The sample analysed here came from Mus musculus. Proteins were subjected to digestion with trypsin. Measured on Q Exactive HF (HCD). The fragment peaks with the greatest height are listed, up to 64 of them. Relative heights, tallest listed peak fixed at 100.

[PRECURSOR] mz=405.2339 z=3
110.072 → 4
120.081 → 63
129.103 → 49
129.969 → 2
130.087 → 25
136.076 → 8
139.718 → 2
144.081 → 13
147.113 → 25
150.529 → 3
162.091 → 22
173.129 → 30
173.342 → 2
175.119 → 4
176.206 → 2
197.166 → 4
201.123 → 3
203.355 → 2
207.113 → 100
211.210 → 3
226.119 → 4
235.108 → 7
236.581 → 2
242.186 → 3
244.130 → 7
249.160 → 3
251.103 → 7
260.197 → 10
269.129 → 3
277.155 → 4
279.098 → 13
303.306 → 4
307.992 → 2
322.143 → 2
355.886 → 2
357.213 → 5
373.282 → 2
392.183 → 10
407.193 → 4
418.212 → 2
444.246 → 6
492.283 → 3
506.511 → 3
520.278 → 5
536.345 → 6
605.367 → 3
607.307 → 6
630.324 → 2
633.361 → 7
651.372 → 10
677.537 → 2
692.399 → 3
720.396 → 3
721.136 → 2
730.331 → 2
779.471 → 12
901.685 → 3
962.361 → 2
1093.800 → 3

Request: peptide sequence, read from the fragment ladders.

A precursor at m/z 405.2339 with charge 3+ means a neutral mass of 1212.680 Da.

The y ladder begins at 19.018 (water plus a proton) and is read from the C-terminus:
y1 147.113: +128.095 = K
y2 260.197: +113.084 = L/I
y3 373.282: +113.085 = L/I
y4 536.345: +163.063 = Y
y5 651.372: +115.027 = D
y6 779.471: +128.099 = K
Remaining mass between the last y ion and MH+: 434.22 = unidentified residues

b series, reading in from the N-terminus, initial value a proton (1.007):
b2 235.108: +234.101 = a gap that could be A + Y, or F + S, or H + P
b3 322.143: +87.035 = S

The complement of y 779.471 lies 113.08 from b 322.143: L/I

The steps fix <gap 234.101>SLKDYLLK, where a mass stands for residues that they leave open. Mass does not tell L from I, so L stands for either.

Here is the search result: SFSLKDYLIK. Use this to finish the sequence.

234.101 Da is SF, whose residues add up to 234.100.
Total: 1212.675 Da calculated, 1212.680 Da from the precursor.

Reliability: very strong
What each peak is:
mz,ion
147.113,y1
260.197,y2
373.282,y3
536.345,y4
651.372,y5
779.471,y6
235.108,b2
322.143,b3
129.103,y1-H2O
130.087,y1-NH3
242.186,y2-H2O
633.361,y5-H2O
207.113,a2
173.129,internal SL-CO
201.123,internal SL
244.130,internal KD
249.160,internal YL-CO
251.103,internal DY-CO
277.155,internal YL
279.098,internal DY
357.213,internal LKD
392.183,internal DYL
407.193,internal KDY
444.246,internal SLKD
520.278,internal LKDY
120.081,immonium F
136.076,immonium Y